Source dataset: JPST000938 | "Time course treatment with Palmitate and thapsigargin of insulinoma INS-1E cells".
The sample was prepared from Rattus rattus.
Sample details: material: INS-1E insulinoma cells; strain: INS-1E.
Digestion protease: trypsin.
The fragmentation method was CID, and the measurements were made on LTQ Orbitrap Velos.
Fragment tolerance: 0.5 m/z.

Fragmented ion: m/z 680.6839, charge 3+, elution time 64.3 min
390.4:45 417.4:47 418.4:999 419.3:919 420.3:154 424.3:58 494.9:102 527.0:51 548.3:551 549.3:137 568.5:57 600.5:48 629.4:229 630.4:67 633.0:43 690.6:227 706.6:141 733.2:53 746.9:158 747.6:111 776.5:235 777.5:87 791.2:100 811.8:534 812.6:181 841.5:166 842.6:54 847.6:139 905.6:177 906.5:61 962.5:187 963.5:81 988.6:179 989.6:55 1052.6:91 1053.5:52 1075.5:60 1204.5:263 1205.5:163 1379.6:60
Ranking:
  (itraq8)-IPNPDFFEDLEPFR	0.99
Mods: an iTRAQ 8-plex tag on the N-terminus
Formula: C89[13C]7H138N21[15N]O27
Precursor error: -0.4 ppm
Intensity explained: 80%
Bonds covered: 9 of 13
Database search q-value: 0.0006
Neutral mass: 2039.030 Da
Stretches of unproven order: P2-N3, P4-D5, P12-R14
Peaks accounted for:
390.4,a1
418.4,b1
419.3,y3
420.3,y3 isotope
494.9,b6^2+
527.0,y8^2+
548.3,y4
549.3,y4 isotope
568.5,b7^2+
600.5,y9^2+
629.4,b3
630.4,b3 isotope
633.0,b8^2+
690.6,b9^2+
706.6,y11^2+
746.9,b10^2+
776.5,y6
777.5,y6 isotope
811.8,b11^2+ or y13^2+
841.5,b5
842.6,b5 isotope
905.6,y7
906.5,y7 isotope
988.6,b6
989.6,b6 isotope
1052.6,y8
1053.5,y8 isotope
1379.6,b9